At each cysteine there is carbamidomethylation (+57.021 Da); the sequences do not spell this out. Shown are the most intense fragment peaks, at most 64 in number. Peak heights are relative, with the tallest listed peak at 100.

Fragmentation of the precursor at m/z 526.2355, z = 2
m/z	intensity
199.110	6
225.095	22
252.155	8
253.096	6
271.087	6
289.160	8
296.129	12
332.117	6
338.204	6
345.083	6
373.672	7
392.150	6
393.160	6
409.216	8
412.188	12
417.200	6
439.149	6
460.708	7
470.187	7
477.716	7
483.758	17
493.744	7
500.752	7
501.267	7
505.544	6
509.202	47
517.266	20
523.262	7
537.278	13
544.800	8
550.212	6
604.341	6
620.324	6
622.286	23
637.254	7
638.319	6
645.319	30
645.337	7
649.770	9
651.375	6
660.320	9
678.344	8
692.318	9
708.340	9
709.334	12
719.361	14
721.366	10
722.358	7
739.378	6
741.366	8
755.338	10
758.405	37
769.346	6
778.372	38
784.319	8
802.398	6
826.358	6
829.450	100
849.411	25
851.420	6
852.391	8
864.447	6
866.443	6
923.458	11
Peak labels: 509.202 y4 | 622.286 y5 | 778.372 y7 | 849.411 y8
Interpretation: SDAGVICSDK
Match confidence: 99%
Mods: only the fixed ones
Calculated mass: 1050.4652 Da
Precursor error: -8.3 ppm
Intensity explained: 17%
Cleavages seen: 4 of 9
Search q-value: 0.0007
From protein: Scavenger receptor cysteine-rich type 1 protein M160 (CD163L1, Q9NR16)
Position in protein: 462-471
Order taken from the database: S1-D2, G4-V5, C7-K10

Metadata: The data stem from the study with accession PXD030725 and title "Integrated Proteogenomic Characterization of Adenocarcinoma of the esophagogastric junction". Sample organism: Homo sapiens. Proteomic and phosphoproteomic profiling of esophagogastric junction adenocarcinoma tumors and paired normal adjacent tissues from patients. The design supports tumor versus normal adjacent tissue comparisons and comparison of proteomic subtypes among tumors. Sample details: material: esophagogastric junction tissue. Protease: trypsin. For these measurements the instrument was autoflex.